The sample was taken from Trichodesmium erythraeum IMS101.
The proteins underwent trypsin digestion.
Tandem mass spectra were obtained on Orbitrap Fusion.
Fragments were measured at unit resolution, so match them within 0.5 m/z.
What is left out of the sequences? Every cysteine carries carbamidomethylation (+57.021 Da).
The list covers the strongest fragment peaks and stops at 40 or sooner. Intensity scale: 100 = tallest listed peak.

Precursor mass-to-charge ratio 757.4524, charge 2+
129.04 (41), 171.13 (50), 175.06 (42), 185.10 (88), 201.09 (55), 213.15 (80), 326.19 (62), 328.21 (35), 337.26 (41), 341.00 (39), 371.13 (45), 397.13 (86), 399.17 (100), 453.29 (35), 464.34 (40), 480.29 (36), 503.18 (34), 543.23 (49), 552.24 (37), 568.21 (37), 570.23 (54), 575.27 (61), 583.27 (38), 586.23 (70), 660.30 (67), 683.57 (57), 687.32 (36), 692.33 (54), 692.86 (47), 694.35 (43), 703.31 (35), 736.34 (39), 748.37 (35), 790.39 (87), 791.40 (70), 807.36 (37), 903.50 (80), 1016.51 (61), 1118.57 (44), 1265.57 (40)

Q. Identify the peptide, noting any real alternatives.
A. LVLATILSQWELK
ID confidence: 99%
Lower-ranked matches: none found

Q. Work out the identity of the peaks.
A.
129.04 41 y1-H2O
171.13 50 ?
175.06 42 ?
185.10 88 a2
201.09 55 ?
213.15 80 b2
326.19 62 b3
328.21 35 ?
337.26 41 ?
341.00 39 ?
371.13 45 ?
397.13 86 b4
399.17 100 ?
453.29 35 ?
464.34 40 ?
480.29 36 b5-H2O
503.18 34 ?
543.23 49 ?
552.24 37 ?
568.21 37 ?
570.23 54 ?
575.27 61 y4
583.27 38 ?
586.23 70 ?
660.30 67 ?
683.57 57 ?
687.32 36 ?
692.33 54 ?
692.86 47 ?
694.35 43 ?
703.31 35 y5
736.34 39 ?
748.37 35 parent-H2O++
790.39 87 y6
791.40 70 ?
807.36 37 ?
903.50 80 y7
1016.51 61 y8
1118.57 44 ?
1265.57 40 ?

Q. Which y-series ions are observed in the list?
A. y4, y5, y6, y7 and y8.

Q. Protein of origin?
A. Cytochrome P450 (Tery_3693, Q10YC0), residues 407 to 419.

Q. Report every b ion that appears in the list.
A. b2, b3 and b4.

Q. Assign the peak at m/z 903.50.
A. The peak at m/z 903.50 is y7: the last 7 residues (LSQWELK), charge 1+.